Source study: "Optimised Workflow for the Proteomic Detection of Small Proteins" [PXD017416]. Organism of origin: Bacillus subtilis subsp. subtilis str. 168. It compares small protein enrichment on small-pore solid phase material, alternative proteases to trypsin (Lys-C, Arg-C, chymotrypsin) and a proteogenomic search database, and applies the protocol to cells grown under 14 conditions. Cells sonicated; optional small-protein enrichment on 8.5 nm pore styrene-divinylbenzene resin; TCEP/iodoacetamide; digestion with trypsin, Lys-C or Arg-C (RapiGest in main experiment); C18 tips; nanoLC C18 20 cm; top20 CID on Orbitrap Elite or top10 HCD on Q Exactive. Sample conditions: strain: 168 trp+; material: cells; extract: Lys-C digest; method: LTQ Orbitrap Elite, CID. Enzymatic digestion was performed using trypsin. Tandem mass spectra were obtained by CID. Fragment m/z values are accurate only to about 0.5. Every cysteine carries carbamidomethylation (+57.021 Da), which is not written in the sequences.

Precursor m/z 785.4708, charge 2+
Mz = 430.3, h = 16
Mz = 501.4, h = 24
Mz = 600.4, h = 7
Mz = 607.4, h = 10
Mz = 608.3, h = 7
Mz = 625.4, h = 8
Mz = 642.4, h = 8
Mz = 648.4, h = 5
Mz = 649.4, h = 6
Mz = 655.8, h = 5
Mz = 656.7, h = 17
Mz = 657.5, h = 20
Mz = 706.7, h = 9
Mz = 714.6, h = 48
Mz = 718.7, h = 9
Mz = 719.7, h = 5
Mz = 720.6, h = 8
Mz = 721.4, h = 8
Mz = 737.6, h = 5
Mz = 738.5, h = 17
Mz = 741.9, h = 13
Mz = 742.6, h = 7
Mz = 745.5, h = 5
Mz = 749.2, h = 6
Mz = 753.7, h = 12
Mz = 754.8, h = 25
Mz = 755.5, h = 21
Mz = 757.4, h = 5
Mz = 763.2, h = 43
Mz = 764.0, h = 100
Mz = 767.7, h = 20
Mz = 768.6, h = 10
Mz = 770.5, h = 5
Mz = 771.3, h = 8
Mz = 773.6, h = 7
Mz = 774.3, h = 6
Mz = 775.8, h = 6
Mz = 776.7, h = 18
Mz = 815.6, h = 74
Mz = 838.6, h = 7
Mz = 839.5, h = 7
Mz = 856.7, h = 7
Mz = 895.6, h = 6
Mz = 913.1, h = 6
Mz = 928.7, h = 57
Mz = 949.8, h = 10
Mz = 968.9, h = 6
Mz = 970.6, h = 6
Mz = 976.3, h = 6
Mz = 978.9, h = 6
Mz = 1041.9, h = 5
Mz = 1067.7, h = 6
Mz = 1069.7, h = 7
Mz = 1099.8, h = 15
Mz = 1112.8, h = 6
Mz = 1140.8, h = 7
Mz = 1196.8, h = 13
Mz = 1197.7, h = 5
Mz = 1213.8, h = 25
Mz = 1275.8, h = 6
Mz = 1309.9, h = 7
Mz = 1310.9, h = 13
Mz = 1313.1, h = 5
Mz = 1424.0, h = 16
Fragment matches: y4 at 430.3, y5 at 501.4, y6 at 600.4, y12(2+) at 607.4, b6-NH3 at 625.4, b6 at 642.4, y7 at 657.5, y14(2+) at 706.7, y8 at 714.6, b7-H2O at 737.6, b7-NH3 at 738.5, b7 at 755.5, prec-H2O(2+) at 776.7, y9 at 815.6, b8-H2O at 838.6, b8-NH3 at 839.5, b8 at 856.7, b9-H2O at 895.6, y10 at 928.7, b10 at 970.6, b11 at 1069.7, y11 at 1099.8, a12 at 1112.8, b12 at 1140.8, y12-NH3 at 1196.8, b13 at 1197.7, y12 at 1213.8, b14 at 1310.9, b15 at 1424.0
Interpretation: ASVVNK[Carbamyl]LTGGVAGLLK (confidence 0.90)
PTMs: carbamylation on K6
Formula: C69H124N20O21
Theoretical neutral mass: 1568.9250 Da
Share of listed intensity explained: 54%
Bonds covered: 13 of 15
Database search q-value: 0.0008